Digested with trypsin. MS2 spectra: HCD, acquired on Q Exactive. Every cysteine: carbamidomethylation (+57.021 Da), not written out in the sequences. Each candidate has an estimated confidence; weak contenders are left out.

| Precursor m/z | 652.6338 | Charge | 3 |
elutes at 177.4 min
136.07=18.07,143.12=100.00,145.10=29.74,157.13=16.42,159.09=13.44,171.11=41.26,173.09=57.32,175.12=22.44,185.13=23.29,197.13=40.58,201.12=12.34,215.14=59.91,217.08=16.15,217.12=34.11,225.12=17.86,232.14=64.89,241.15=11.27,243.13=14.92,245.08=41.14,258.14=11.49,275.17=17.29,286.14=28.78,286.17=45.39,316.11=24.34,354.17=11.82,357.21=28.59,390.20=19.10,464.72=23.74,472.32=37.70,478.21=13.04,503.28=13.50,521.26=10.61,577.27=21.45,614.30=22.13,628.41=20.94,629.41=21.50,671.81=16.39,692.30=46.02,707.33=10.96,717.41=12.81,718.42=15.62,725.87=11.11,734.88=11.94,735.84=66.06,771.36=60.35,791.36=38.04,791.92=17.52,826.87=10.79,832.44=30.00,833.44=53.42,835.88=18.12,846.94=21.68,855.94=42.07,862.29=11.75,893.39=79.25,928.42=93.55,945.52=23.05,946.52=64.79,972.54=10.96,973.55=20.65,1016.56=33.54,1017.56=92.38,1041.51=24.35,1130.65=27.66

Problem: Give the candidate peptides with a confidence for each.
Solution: {"AVDEAGADWIHVDVMDGR": "very strong, 99%"}

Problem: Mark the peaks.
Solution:
143.12	a2
159.09	imm(W)
171.11	b2
175.12	y1
217.08	internal DE-28
232.14	y2
245.08	internal DE
258.14	a3
286.14	b3
316.11	internal DEA
464.72	y8^2
478.21	y4
521.26	y9^2
577.27	y5
614.30	y10^2
671.81	y11^2
692.30	y6
707.33	y12^2
735.84	y13^2
771.36	y14^2
791.36	y7
826.87	y15-18^2
835.88	y15^2
893.39	y16^2
928.42	y8
1041.51	y9